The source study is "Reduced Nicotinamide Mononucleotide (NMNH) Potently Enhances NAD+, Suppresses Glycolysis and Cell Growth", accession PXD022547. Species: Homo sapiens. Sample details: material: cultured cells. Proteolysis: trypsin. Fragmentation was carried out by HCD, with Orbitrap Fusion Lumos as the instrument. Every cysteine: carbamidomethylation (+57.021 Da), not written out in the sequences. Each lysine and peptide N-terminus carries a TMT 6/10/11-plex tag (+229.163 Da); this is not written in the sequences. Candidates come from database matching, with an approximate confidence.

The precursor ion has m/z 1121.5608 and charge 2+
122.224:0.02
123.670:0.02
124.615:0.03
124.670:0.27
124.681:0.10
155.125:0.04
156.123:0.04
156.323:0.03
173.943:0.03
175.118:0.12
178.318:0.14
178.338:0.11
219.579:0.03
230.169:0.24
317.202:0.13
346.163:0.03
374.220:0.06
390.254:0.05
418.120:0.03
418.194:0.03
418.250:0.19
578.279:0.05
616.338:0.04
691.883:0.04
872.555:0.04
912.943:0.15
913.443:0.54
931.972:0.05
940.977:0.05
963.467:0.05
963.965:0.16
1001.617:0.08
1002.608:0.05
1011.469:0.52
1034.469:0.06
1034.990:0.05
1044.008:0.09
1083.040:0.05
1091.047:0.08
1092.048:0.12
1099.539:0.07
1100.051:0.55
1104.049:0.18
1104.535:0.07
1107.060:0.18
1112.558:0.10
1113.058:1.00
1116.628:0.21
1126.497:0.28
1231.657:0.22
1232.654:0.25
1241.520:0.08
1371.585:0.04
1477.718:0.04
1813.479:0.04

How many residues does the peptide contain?
17 residues long.

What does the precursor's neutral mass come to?
Mass (neutral) 2241.107 Da, computed as (m/z − 1.00728) × 2.

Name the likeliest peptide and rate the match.
STPKEDDSSASTSQSTR
How sure: confident, 99%
Close rivals: n/a

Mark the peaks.
1113.058 [precursor-NH3 2+], 1011.469 [y10], 1126.497 [y11], 1232.654 [b7 13C], 230.169 [whole tag], 1231.657 [b7], 1116.628 [b6], 418.250 [b2], 912.943 [y15 2+], 317.202 [b1], 175.118 [y1], 1112.558 [precursor-H2O 2+], 1241.520 [y12], 390.254 [a2], 963.467 [y16 2+], 872.555 [b4]

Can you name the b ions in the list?
b1, b2, b4, b6 and b7.

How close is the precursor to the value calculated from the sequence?
m/z calculated: 1121.5636. Resulting error: -2.5 ppm.

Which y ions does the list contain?
y1, y10, y11, y12, y15 and y16.